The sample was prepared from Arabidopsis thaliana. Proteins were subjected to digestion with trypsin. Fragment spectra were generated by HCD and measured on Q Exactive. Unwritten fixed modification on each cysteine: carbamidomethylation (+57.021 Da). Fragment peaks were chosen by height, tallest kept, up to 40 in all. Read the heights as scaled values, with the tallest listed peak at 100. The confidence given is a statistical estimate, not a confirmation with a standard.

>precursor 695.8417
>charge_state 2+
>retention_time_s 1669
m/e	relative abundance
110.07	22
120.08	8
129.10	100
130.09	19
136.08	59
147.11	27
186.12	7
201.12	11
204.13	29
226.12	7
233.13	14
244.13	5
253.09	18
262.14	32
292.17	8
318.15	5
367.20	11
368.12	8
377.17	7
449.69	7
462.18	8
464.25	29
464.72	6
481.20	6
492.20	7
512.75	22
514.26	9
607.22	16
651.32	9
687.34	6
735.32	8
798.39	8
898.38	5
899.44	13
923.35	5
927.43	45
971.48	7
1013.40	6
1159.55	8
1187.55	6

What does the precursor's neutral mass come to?
1389.669 Da, i.e. (m/z − 1.00728) × 2.

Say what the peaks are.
{"147.11": "y1 +K", "204.13": "y2 +G", "367.20": "y3 +Y", "464.25": "y4 +P", "514.26": "b4", "651.32": "b5 +H", "798.39": "b6 +F", "927.43": "b7 +E", "512.75": "b8^2 +P", "1187.55": "b9 +Y", "129.10": "y1-18", "130.09": "y1-17", "186.12": "y2-18", "201.12": "a2", "899.44": "a7", "1159.55": "a9", "318.15": "PYG internal", "110.07": "imm. H", "120.08": "imm. F", "136.08": "imm. Y"}

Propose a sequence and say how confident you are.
{"DLERHFEPYGK": "confident, 99%"}

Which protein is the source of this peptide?
Serine/arginine-rich splicing factor RS41 (RS41, P92966), residues 112 to 122; it is shared, with other genes numbering 2.

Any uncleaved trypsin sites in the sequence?
It contains 1, located after R4.